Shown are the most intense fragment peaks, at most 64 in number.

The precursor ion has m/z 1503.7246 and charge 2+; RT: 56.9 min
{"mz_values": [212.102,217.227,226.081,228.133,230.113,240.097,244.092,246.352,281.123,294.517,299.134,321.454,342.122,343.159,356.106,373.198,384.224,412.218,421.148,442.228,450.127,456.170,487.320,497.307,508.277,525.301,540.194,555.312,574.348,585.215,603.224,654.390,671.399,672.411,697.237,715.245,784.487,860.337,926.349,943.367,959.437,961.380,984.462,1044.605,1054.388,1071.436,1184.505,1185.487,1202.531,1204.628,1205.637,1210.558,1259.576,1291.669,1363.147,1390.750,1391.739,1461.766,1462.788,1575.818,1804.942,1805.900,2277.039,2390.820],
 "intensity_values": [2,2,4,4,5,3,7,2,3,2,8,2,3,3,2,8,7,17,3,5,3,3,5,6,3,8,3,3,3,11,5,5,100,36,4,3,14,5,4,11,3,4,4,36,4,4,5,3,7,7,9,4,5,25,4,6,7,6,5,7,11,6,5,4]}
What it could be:
* ETENEEQTQLTQNAVSC[Carbamidomethyl]PYLPSNLLK - very strong
Mods: carbamidomethylation on C17 | Elemental formula: C127H204N34O48S | Precursor mass error: +1.9 ppm | Bond coverage: 14 of 25 | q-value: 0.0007 | Protein's organism: Mus musculus | Measured neutral mass: 3005.435 Da | Stretches of unproven order: E1-E5, E6-Q7, Q9-L10, T11-Q12, P18-Y19, N23-K26
Assignments: 212.102 [QT-H2O internal], 226.081 [EN-H2O internal], 228.133 [NL internal], 230.113 [QT internal], 244.092 [EN internal], 281.123 [PSN-H2O internal], 299.134 [PSN internal], 412.218 [LPSN internal], 456.170 [b4-H2O], 487.320 [y4], 525.301 [PSNLL internal], 574.348 [y5], 585.215 [b5-H2O], 603.224 [b5], 654.390 [y6-NH3], 671.399 [y6], 715.245 [b6-NH3], 784.487 [y7], 860.337 [b7], 943.367 [b8-H2O], 961.380 [b8], 1044.605 [y9], 1071.436 [b9-H2O], 1184.505 [b10-H2O], 1185.487 [b10-NH3], 1202.531 [b10], 1204.628 [y10], 1205.637 [y10 iso1], 1291.669 [y11], 1390.750 [y12], 1461.766 [y13], 1575.818 [y14], 1804.942 [y16]

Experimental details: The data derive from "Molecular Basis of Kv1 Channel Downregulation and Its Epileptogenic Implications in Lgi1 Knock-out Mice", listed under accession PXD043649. Taxon: Mus musculus. The sample: extract: anti-Kv1.2 immunoprecipitate (CHAPS-solubilised). The protease used was trypsin. Which instrument? Q Exactive.